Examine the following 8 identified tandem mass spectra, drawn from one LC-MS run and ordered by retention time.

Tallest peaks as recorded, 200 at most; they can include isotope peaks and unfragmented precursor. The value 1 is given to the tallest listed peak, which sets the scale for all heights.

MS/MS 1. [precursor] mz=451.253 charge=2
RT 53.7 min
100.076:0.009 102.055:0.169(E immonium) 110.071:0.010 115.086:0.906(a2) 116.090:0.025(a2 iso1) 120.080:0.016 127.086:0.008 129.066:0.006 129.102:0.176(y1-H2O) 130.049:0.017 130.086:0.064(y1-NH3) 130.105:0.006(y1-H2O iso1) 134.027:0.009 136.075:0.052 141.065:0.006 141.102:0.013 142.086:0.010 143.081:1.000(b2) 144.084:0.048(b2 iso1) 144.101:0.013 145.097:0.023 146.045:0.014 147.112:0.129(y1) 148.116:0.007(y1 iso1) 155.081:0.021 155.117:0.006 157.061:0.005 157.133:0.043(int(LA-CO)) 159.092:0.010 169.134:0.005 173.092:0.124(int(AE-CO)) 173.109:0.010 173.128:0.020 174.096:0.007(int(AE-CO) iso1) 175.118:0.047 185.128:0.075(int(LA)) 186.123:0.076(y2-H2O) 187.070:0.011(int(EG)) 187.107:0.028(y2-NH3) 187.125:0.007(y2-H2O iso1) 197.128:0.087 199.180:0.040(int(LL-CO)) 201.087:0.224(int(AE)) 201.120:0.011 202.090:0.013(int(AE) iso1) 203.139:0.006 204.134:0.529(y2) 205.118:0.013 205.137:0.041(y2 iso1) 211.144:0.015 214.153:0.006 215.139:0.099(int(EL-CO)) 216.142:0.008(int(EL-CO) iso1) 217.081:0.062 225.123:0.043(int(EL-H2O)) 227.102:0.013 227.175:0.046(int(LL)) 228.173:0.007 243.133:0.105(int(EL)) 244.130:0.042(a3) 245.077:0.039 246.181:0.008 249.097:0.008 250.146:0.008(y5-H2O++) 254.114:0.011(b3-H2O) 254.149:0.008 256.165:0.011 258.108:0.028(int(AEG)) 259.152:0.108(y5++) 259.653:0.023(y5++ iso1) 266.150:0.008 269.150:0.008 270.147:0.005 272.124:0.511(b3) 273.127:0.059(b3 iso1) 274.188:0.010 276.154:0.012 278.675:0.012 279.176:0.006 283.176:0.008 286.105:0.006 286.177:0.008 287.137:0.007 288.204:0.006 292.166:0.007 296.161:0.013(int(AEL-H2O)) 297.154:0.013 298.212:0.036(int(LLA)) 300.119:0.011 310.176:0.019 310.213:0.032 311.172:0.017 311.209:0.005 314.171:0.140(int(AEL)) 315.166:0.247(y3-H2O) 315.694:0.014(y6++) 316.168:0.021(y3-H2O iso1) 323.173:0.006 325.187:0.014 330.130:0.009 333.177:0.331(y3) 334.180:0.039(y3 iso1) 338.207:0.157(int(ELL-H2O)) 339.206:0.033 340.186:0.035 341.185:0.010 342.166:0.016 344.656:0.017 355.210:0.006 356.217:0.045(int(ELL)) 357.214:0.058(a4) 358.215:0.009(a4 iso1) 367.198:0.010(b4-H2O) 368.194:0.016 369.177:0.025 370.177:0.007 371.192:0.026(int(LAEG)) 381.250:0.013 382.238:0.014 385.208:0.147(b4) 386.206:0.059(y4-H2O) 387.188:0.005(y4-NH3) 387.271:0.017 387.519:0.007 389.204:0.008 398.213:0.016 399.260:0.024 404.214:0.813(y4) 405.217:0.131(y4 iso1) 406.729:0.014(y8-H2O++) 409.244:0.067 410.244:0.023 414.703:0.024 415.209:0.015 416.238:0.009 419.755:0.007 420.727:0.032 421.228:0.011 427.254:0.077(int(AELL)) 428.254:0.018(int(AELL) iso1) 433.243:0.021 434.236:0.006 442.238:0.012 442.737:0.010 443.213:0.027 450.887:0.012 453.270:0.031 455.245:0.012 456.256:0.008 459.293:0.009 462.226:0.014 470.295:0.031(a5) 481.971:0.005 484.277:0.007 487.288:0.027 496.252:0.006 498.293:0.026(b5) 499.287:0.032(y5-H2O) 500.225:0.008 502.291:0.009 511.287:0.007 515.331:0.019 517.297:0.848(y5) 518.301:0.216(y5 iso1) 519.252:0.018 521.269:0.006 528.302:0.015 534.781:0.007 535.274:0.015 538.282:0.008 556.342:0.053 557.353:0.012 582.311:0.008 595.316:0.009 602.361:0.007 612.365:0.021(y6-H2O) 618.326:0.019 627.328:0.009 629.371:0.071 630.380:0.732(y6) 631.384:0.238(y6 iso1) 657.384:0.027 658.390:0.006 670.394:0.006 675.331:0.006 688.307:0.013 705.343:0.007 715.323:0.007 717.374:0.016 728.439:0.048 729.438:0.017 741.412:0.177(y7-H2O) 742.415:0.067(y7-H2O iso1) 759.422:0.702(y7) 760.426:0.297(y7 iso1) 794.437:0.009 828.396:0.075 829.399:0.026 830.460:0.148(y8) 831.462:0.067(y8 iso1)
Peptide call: AAELLAEGK
Assignment confidence: near certain

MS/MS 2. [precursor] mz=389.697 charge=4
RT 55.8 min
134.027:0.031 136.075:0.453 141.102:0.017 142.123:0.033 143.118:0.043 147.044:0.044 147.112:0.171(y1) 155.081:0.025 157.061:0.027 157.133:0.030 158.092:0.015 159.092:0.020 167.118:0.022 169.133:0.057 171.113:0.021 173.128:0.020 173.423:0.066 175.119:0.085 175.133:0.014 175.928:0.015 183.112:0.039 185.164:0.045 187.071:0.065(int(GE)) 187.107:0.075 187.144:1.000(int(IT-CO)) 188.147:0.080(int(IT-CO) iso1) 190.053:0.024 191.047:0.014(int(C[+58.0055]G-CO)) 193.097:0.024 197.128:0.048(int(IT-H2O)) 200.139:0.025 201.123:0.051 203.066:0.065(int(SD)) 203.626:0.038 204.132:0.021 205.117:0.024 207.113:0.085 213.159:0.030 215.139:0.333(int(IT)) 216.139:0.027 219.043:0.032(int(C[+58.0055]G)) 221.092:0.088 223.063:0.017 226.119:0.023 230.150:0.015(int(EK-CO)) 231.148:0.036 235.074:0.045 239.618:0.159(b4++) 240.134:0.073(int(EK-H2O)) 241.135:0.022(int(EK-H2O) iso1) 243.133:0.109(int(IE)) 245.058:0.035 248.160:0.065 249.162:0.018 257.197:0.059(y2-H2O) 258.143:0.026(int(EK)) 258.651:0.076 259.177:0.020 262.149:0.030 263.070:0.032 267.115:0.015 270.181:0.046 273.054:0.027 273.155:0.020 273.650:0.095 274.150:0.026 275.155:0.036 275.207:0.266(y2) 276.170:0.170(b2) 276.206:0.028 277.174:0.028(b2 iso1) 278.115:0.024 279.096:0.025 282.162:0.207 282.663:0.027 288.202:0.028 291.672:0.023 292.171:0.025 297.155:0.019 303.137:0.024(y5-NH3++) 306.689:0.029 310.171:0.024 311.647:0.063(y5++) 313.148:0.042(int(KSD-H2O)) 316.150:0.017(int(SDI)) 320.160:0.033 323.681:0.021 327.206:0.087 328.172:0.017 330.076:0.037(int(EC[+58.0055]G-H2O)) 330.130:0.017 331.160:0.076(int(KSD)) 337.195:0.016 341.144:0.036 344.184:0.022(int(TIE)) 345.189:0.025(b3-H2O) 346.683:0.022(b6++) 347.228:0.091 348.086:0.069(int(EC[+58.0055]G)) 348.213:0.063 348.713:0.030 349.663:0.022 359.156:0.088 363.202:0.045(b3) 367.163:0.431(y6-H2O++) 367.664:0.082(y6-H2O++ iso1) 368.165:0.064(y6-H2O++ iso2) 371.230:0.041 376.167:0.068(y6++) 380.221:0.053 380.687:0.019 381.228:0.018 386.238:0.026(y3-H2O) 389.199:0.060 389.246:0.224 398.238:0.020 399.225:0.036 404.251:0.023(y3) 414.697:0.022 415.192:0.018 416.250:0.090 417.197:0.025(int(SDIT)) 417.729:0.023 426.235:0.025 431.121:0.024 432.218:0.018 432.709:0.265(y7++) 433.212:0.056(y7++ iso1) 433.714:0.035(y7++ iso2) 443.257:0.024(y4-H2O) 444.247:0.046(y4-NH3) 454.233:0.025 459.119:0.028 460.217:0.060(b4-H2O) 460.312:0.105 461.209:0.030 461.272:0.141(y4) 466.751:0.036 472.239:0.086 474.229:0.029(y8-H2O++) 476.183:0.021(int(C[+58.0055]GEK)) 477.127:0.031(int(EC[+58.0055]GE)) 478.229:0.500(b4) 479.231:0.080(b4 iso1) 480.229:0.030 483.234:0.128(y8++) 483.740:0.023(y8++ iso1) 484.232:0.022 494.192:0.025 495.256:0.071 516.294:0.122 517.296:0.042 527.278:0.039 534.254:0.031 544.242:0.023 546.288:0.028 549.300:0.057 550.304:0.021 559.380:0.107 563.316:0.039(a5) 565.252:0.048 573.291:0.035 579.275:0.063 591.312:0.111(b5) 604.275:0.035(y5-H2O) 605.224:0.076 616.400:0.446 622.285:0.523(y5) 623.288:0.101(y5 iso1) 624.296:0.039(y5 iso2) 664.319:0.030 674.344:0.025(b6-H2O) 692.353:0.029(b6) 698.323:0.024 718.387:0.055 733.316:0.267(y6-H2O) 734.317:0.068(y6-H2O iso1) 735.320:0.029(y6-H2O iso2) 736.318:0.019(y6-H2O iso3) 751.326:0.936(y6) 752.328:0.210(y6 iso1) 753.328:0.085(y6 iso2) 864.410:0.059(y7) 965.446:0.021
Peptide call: FKSDITIEC[+58.0055]GEKK
Assignment confidence: very likely

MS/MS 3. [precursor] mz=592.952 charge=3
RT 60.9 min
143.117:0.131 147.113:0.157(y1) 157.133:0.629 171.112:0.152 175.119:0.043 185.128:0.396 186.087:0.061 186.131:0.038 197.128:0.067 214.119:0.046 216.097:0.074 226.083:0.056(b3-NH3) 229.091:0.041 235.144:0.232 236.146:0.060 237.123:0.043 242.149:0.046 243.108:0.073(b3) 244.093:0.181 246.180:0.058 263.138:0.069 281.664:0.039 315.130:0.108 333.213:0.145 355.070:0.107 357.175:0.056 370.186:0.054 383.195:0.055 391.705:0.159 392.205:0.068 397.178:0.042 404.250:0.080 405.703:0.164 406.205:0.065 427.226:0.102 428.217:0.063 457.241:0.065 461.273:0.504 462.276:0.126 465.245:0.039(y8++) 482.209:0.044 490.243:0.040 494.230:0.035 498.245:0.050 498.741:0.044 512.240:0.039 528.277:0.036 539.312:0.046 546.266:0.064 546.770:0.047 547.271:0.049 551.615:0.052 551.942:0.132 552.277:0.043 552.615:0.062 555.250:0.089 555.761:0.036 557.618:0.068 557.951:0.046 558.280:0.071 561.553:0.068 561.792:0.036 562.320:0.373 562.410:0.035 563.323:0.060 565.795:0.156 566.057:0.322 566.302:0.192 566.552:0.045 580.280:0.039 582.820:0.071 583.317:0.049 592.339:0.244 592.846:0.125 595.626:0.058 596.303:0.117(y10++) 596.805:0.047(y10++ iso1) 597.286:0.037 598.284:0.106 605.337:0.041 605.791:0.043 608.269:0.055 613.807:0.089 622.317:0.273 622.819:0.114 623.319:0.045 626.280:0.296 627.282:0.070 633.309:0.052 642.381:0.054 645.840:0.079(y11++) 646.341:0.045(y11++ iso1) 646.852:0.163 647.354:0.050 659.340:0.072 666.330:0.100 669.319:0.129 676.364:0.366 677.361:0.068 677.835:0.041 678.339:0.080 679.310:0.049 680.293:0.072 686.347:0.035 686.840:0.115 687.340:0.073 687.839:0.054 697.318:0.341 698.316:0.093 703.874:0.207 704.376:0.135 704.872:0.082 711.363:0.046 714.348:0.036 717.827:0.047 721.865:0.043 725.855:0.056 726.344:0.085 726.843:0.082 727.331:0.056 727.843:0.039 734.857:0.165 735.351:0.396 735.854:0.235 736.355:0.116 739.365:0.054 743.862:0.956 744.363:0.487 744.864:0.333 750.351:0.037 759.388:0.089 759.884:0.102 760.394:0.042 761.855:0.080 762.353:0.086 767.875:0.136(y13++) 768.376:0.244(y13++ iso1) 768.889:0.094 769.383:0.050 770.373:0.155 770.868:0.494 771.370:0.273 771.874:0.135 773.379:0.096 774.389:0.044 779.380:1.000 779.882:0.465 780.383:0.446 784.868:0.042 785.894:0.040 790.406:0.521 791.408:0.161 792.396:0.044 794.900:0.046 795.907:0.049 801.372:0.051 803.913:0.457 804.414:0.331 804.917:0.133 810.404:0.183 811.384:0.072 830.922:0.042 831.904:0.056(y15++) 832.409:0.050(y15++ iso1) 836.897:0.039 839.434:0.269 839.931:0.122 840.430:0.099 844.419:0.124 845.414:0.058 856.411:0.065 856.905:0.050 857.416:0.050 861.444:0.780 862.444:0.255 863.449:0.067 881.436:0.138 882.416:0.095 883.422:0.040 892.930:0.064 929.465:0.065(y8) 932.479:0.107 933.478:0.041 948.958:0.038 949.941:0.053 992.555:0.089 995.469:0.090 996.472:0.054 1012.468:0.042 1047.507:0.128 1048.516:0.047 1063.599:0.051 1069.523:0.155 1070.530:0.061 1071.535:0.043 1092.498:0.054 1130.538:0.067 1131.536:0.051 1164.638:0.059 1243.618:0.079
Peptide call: NGADEVVYPDRDVAEK
Assignment confidence: very likely

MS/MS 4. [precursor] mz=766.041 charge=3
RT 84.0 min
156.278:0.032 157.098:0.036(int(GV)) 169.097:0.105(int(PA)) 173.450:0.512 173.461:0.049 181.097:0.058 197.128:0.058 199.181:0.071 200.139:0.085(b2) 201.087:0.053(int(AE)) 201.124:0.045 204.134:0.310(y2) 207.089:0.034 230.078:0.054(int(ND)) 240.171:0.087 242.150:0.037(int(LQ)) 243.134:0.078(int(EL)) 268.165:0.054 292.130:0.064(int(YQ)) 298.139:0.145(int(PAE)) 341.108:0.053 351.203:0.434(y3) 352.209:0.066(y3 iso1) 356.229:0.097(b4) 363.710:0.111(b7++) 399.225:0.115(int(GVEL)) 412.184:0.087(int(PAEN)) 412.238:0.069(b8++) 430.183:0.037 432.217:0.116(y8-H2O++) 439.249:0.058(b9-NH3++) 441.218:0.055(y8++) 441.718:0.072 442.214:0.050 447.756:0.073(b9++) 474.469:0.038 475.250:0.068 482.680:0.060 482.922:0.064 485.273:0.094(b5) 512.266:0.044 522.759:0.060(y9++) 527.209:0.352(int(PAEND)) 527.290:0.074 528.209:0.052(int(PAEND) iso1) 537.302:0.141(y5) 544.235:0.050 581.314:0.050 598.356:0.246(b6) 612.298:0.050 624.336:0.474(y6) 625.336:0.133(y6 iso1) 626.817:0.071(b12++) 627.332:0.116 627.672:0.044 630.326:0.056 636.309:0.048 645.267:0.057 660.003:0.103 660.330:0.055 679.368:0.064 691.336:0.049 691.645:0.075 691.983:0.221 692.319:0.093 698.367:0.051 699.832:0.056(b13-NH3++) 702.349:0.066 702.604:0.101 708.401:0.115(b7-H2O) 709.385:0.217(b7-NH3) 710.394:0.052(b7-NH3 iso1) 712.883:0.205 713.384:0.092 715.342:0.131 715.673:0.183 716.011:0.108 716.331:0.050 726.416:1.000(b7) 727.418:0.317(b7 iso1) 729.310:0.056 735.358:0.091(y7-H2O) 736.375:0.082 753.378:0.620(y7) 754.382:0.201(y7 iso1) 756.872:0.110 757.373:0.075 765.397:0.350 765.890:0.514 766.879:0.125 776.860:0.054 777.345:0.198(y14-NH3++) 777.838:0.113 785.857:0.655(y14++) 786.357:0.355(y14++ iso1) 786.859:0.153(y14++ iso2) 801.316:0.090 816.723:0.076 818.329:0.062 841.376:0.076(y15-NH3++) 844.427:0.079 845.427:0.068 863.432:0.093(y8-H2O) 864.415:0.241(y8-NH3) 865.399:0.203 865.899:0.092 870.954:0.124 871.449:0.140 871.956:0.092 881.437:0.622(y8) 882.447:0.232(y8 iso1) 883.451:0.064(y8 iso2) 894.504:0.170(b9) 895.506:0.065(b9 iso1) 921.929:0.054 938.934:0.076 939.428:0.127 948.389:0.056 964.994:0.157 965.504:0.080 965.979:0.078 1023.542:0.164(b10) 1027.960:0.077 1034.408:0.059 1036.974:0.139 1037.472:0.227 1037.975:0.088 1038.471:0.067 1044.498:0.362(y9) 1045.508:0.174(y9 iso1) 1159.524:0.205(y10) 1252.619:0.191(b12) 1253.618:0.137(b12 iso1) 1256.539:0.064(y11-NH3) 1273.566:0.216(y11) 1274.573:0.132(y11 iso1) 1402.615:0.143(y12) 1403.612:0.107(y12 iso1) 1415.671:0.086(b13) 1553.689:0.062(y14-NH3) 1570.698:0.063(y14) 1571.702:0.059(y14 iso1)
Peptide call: AKGVELQPAENDYQESSVFGK
Assignment confidence: near certain

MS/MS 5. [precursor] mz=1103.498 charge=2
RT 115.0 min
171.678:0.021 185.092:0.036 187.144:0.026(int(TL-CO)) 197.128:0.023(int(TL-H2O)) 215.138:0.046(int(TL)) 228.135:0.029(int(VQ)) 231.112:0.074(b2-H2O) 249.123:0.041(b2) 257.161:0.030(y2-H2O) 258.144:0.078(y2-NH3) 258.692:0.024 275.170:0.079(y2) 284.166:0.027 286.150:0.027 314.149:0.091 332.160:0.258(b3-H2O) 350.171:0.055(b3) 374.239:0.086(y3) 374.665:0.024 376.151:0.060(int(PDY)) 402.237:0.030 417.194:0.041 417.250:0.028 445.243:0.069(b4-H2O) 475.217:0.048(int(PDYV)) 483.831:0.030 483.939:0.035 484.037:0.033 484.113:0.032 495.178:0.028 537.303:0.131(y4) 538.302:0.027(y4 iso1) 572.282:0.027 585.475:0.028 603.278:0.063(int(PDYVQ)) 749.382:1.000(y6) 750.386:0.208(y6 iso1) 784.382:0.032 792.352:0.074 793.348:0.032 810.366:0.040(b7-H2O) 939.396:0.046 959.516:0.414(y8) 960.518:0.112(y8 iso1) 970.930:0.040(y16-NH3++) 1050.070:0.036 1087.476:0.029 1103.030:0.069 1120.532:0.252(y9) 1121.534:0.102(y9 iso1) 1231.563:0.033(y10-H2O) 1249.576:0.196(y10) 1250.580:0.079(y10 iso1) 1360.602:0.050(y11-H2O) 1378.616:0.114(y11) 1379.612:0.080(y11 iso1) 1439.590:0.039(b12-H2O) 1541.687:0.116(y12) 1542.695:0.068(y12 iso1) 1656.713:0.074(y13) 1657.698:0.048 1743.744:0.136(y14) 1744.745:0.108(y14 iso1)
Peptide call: FTTLSDYEEC[+58.0055]PIPDYVQK
Assignment confidence: very likely

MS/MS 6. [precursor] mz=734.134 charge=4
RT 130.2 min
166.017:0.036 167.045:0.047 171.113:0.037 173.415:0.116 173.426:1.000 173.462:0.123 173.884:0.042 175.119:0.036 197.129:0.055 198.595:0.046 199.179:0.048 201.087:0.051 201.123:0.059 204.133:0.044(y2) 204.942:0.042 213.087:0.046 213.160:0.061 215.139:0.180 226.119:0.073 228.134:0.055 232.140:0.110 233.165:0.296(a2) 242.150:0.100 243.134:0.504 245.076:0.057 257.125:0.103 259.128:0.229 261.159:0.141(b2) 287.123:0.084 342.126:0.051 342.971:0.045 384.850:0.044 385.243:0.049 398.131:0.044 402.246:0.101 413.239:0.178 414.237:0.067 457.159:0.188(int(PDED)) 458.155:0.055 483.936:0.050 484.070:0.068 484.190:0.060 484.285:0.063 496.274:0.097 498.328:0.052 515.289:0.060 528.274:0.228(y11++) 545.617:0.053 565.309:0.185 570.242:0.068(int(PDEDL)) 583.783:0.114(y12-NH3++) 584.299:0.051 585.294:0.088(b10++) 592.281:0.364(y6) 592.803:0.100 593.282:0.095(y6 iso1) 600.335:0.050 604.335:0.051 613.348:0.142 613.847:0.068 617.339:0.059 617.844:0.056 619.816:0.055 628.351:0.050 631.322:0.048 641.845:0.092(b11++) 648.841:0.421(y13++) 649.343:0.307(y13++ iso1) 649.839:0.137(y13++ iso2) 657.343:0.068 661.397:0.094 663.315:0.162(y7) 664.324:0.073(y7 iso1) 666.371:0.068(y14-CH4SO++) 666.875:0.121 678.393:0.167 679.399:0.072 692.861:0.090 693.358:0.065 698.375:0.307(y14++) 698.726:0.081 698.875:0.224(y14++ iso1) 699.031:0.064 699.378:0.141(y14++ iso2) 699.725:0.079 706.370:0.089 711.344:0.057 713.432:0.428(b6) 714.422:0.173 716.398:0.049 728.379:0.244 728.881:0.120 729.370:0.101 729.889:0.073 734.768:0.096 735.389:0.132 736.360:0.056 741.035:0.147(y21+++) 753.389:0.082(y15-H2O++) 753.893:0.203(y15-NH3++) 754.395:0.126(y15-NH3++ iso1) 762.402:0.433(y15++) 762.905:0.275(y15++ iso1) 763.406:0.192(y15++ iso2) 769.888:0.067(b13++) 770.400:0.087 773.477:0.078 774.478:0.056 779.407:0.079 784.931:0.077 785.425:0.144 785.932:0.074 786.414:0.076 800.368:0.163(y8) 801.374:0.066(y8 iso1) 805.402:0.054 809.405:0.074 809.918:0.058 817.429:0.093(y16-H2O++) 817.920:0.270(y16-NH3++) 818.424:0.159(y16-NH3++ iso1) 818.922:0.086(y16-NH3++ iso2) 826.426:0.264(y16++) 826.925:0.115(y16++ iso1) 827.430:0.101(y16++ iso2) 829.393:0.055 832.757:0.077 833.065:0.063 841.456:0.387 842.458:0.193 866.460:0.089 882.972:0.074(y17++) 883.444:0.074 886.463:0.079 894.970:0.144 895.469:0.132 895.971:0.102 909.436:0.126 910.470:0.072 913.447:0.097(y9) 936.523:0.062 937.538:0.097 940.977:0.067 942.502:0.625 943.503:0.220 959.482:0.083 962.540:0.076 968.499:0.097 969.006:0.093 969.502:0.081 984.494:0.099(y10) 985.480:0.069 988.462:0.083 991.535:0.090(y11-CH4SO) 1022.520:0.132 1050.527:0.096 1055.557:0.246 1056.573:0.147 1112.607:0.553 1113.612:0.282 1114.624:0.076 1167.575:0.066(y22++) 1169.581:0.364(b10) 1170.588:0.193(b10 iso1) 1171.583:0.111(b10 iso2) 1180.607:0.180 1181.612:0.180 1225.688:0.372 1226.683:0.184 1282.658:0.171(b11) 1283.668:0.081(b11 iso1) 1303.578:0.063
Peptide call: FLNKPIPDEDLQQVIQAALHAPSGM[+15.9949]GK
Assignment confidence: near certain

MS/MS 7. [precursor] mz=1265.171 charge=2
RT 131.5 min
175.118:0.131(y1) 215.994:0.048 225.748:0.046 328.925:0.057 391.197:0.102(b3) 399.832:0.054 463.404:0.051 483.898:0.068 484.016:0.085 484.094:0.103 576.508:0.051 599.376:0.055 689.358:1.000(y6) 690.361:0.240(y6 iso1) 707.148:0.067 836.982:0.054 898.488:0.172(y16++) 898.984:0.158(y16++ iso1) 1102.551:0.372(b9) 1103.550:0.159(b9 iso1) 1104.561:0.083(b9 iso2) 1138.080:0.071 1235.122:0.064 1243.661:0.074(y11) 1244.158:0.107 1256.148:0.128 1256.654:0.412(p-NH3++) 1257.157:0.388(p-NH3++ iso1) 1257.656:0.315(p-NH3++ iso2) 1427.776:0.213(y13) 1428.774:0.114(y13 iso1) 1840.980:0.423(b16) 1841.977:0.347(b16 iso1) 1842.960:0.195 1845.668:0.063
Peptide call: NYLITERPDAILNIVDGTNLER
Assignment confidence: very likely

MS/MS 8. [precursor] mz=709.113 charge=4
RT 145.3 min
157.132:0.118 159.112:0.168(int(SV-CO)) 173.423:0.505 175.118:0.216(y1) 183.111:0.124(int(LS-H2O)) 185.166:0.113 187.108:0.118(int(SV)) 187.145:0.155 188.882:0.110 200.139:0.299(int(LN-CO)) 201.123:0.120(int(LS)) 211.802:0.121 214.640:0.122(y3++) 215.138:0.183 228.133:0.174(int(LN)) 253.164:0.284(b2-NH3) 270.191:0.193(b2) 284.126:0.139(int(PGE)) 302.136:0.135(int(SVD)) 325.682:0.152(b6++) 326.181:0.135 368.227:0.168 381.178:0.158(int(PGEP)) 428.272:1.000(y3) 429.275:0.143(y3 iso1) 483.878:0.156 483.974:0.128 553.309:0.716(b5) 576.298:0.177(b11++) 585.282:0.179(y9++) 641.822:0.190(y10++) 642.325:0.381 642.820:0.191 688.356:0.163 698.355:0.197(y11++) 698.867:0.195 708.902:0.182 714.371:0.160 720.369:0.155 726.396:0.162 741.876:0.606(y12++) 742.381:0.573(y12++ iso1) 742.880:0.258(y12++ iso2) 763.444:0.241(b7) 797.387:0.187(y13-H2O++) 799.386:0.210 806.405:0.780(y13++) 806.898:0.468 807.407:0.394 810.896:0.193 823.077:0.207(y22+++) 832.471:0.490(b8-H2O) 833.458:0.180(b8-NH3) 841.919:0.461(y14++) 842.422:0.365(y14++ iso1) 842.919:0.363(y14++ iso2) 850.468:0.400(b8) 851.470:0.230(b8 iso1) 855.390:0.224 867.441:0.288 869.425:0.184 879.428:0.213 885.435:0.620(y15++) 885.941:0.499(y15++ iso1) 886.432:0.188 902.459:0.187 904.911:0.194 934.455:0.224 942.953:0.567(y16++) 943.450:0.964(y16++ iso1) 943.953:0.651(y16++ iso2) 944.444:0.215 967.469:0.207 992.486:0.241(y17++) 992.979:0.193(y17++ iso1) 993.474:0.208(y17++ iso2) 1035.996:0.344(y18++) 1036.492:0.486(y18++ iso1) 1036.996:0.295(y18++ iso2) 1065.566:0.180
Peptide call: IRPGEPLSVDSAESLLNSMFFDPRR
Assignment confidence: near certain

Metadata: Conditions of this sample: material: cell lysate; treatment: vehicle (DMSO); time: 4 h. Digest: trypsin. Which instrument? Orbitrap Fusion.